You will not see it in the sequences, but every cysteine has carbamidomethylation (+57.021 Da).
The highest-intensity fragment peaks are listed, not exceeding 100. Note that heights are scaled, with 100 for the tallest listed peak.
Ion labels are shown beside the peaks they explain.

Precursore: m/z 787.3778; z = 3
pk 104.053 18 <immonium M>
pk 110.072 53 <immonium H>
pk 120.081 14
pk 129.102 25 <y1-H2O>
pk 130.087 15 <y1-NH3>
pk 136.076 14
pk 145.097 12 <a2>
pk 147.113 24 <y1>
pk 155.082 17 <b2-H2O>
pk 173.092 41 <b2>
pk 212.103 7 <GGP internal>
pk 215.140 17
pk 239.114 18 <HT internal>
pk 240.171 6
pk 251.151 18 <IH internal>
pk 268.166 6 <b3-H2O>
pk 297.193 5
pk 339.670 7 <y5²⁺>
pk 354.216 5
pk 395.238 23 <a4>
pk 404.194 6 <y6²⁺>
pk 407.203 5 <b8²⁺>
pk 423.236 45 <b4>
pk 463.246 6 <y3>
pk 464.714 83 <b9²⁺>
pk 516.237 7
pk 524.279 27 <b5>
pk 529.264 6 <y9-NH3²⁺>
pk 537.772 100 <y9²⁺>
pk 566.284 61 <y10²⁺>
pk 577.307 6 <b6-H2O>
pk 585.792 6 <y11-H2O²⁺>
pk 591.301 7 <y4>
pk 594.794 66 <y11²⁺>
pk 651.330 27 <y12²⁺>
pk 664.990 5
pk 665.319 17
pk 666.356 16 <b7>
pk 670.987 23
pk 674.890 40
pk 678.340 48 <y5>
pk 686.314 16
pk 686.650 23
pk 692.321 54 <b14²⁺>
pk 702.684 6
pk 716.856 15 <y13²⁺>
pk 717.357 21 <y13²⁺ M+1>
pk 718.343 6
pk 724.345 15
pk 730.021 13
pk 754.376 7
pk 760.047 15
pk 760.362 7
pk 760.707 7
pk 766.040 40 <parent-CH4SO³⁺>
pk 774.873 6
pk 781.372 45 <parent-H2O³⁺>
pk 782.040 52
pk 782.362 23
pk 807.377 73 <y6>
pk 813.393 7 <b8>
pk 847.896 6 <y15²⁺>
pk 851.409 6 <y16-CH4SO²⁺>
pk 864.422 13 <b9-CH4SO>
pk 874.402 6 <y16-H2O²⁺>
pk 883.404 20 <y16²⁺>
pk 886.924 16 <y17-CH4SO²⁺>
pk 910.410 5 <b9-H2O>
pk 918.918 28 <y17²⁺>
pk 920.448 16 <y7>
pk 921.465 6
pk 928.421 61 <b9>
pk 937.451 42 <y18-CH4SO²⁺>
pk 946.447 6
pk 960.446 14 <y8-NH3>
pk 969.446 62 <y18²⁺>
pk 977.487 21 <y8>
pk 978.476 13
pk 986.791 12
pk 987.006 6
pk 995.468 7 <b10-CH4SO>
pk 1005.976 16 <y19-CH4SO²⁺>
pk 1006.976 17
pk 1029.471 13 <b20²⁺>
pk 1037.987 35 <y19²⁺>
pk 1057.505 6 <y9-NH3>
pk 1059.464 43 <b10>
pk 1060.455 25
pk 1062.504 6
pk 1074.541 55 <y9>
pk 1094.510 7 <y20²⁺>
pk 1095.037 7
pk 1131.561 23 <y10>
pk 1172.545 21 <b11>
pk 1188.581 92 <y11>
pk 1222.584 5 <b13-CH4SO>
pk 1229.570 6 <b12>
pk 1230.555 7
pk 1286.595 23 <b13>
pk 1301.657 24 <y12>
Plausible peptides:
1. TAIHTAAM(+15.99)DMLGGPGIESQCRK | very strong
Mods: oxidation on M8; Chemical formula: C96H162N30O33S3; Mass error: +1.4 ppm; Intensity explained: 79%; Backbone bonds with an ion: 20 of 21; Source protein: Hydroxysteroid dehydrogenase-like protein 2 (HSDL2, Q6YN16); Location: 199-220; Species: Homo sapiens

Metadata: Sample source (organism): Homo sapiens. Sample details: method: Q Exactive, LC-MS/MS. The peptides result from digestion with trypsin. Fragment ions were generated by HCD.